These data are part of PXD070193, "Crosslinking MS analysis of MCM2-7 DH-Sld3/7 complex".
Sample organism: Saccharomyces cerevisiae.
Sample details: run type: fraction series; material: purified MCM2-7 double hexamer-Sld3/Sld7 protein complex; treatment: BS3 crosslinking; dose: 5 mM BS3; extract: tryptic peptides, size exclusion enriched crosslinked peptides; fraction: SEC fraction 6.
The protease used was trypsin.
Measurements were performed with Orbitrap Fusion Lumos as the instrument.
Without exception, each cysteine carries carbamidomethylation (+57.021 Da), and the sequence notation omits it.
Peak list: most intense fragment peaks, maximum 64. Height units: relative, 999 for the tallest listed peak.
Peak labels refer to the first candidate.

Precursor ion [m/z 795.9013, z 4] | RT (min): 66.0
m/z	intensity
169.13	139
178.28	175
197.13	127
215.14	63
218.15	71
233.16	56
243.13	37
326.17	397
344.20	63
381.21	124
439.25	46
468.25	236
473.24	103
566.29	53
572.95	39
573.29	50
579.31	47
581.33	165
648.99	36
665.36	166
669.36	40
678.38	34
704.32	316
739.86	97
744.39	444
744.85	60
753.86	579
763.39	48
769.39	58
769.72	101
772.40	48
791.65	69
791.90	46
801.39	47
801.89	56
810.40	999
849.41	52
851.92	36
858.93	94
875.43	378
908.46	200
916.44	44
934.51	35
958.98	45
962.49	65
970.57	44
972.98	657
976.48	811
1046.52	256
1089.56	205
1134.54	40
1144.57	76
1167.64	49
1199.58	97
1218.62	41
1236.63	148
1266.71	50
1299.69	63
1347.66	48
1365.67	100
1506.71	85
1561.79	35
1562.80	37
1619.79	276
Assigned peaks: 218.15 y2 +AK | 381.21 y3 +Y | 468.25 y4 +S | 581.33 y5 +I | 744.39 y6 +Y | 875.43 y7 +M | 976.48 y8 +T | 1089.56 y9 +L | 1236.63 y10 +F | 1365.67 y11 +E | 1561.79 y13 +PV | 243.13 b2 +LE | 849.41 b7 | 962.49 b8 +I | 704.32 b12 2+ | 1506.71 b13 +V | 753.86 b13 2+ | 1619.79 b14 +L | 810.40 b14 2+ | 858.93 b15 2+ +P | 572.95 b15 3+ | 908.46 b16 2+ +V | 972.98 b17 2+ +E | 648.99 b17 3+ | 1046.52 b18 2+ +F | 769.39 b20 3+ +LT | 1218.62 y10-H2O | 1347.66 y11-H2O | 772.40 y13-H2O 2+ | 473.24 b8-NH3 2+ | 744.85 b13-H2O 2+ | 801.39 b14-H2O 2+ | 1144.57 b20-H2O 2+ | 215.14 a2 | 791.65 parent-NH3 4+ | 169.13 int(PV-CO) | 197.13 int(PV) | 326.17 int(PVE) | 439.25 int(LPVE) | 573.29 b15 3+ isotope | 769.72 b20 3+ isotope | 791.90 parent-NH3 4+ isotope | 801.89 b14-H2O 2+ isotope | 1562.80 y13 isotope
Proposed peptide: LEDKPEHISQDDVLPVEFLTMYISYAK
Reliability: 99%
Competing matches: nothing close
Modifications: none
Bonds covered: 17 of 26
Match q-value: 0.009
Protein's organism: Saccharomyces cerevisiae
Observed mass: 3179.576 Da
Peptide ends: one end was not made by the enzyme
Stretches of unproven order: L1-E2, D3-H7, S9-D12, A26-K27